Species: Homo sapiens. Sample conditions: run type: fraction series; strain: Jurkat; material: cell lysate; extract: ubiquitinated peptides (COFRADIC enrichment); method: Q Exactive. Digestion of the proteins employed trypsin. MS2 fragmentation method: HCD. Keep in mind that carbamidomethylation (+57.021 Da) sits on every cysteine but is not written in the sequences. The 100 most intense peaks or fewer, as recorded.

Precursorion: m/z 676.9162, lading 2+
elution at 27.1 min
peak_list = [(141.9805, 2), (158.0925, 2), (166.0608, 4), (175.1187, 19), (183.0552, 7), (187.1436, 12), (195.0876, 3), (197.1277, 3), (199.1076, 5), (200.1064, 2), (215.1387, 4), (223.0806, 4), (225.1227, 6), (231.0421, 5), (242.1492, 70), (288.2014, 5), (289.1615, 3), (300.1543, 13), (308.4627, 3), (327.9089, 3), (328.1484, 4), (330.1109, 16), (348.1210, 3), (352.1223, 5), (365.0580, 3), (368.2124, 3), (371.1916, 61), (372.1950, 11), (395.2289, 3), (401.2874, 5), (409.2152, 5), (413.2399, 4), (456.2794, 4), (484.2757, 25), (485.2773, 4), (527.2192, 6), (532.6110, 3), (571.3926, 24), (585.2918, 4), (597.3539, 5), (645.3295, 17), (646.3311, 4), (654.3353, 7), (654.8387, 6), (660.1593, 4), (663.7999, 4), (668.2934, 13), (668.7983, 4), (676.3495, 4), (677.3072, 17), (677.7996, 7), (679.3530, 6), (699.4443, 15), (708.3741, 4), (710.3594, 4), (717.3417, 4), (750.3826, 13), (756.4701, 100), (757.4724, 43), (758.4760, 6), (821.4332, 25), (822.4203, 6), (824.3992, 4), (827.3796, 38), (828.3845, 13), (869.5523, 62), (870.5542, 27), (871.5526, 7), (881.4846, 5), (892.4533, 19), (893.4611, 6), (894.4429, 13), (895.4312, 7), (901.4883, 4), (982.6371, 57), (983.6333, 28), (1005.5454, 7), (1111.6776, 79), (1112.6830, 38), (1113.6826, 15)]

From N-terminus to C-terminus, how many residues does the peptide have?
12 residues long.

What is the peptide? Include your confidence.
[Acetyl]-AKELLGQGLLLR - almost certain

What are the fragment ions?
158.0925 y1-NH3
175.1187 y1
225.1227 b2-NH3
242.1492 b2
288.2014 y2
371.1916 b3
372.1950 b3 13C
401.2874 y3
413.2399 internal ELLG
456.2794 a4
484.2757 b4
485.2773 b4 13C
571.3926 y5
597.3539 b5
699.4443 y6
756.4701 y7
757.4724 y7 13C
758.4760 y7 13C2
869.5523 y8
870.5542 y8 13C
871.5526 y8 13C2
982.6371 y9
983.6333 y9 13C
1111.6776 y10
1112.6830 y10 13C
1113.6826 y10 13C2

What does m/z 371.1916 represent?
m/z 371.1916 represents b3, namely the first 3 residues (AKE), charge 1+.

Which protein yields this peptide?
Eukaryotic translation initiation factor 3 subunit C-like protein (EIF3CL, B5ME19), residues 643 to 654; number of other genes with the same peptide: 1.

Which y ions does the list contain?
y1, y2, y3, y5, y6, y7, y8, y9 and y10.